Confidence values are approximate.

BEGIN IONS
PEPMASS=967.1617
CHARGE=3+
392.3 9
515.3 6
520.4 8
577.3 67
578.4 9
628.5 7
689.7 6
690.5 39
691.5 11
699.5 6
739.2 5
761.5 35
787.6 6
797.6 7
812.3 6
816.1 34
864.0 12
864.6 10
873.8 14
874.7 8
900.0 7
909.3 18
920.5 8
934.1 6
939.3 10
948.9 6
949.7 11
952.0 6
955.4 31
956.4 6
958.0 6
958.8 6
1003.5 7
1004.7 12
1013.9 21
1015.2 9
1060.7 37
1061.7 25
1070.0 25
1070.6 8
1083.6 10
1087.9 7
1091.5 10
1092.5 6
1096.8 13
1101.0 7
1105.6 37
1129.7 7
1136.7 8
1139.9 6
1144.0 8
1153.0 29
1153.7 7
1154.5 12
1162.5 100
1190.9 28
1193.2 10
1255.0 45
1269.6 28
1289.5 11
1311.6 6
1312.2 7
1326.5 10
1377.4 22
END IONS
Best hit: TGDKIIAGDVLADGPSTDLGELALGQNMK
Conf.: low
Runners-up: TGDKILAGDVLADGPSTDLGELALGQNMK [low]
Leucine and isoleucine cannot be told apart here.
Precursor neutral mass: 2898.463 Da
Peak identities for the leading candidate: y3 at 392.3 | b5 at 515.3 | y4 at 520.4 | y5 at 577.3 | y5 isotope at 578.4 | b6 at 628.5 | y6 at 690.5 | y6 isotope at 691.5 | b7 at 699.5 | y7 at 761.5 | y15++ at 787.6 | b17-H2O++ at 797.6 | y16++ at 816.1 | b18++ at 864.0 | y17++ at 873.8 | y18-H2O++ at 900.0 | y18++ at 909.3 | b19++ at 920.5 | y9 at 1003.5 | b21-H2O++ at 1004.7 | b21++ at 1013.9 | y20++ at 1015.2 | y10 at 1060.7 | y10 isotope at 1061.7 | b22++ at 1070.0 | b11 at 1083.6 | b23-H2O++ at 1096.8 | y22++ at 1101.0 | b23++ at 1105.6 | b12 at 1154.5 | b24++ at 1162.5 | b25++ at 1190.9 | y24++ at 1193.2 | b26++ at 1255.0 | b13 at 1269.6 | b27++ at 1311.6 | b28++ at 1377.4

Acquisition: Species in the dataset: Bathymodiolus thermophilus and Bathymodiolus azoricus. Sample details: material: gill tissue. The proteins had been digested by trypsin. Fragment m/z values are accurate only to about 0.5.